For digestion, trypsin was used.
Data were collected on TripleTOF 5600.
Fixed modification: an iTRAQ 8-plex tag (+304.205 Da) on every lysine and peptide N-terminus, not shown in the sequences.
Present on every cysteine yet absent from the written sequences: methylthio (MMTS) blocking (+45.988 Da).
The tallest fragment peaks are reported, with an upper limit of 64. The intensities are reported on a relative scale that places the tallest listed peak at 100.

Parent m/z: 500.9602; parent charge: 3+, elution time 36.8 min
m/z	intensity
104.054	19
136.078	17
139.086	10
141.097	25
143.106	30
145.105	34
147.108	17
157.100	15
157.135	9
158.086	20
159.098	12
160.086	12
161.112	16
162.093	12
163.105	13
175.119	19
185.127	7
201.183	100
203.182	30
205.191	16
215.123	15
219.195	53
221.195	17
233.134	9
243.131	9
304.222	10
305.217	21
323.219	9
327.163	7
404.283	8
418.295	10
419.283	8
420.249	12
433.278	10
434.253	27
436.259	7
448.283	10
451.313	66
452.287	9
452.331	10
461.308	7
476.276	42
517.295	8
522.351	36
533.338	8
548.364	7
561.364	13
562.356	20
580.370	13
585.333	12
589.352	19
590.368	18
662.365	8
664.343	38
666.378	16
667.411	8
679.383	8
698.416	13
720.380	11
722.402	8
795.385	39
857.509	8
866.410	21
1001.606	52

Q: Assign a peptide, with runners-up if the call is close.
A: ETEMALAK - 0.90

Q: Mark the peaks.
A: 104.054 is M immonium, 434.253 is b1, 451.313 is y1, 517.295 is b2-H2O, 522.351 is y2, 664.343 is b3, 795.385 is b4, 866.410 is b5

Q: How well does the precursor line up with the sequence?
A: A theoretical m/z of 500.9566 puts the error at +7.2 ppm.

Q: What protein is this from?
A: Microtubule-associated protein 4 (MAP4, P27816), residues 255 to 262.